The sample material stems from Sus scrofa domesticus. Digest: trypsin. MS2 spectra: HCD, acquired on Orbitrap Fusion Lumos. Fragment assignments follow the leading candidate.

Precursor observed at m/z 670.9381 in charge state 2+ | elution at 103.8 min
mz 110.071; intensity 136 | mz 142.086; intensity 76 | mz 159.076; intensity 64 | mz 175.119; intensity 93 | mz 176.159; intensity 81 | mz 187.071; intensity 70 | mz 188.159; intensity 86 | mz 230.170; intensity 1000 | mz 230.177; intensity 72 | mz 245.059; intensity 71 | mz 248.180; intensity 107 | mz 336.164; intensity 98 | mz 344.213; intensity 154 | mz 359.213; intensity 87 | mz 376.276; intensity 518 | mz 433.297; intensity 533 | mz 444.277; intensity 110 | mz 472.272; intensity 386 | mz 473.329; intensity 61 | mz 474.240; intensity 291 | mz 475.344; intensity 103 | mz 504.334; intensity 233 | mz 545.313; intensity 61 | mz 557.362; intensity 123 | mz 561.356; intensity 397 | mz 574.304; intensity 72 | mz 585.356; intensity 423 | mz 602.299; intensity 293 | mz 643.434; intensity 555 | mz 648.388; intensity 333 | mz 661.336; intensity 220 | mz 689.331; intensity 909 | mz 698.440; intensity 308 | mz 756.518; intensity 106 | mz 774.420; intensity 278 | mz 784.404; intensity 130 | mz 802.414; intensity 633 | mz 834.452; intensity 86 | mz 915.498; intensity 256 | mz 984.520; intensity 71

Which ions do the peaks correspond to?
y1 +K[+229.1629] = 376.28, y2 +V = 475.34, y4 +PA = 643.43, y5 +L = 756.52, b1 +[+229.1629]-N = 344.21, b2 +Q = 472.27, b3 +L = 585.36, b4 +L = 698.44, a2 = 444.28, a3 = 557.36, tag ion = 230.17

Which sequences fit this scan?
[+229.1629]-NQLLPAVK[+229.1629]
How sure: 0.99

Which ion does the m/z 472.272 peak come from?
m/z 472.272 is assigned as b2, that is, the first 2 residues (NQ), charge 1+.

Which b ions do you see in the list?
b1, b2, b3 and b4.

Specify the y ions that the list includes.
y1, y2, y4 and y5.

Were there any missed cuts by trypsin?
Missed sites: 0.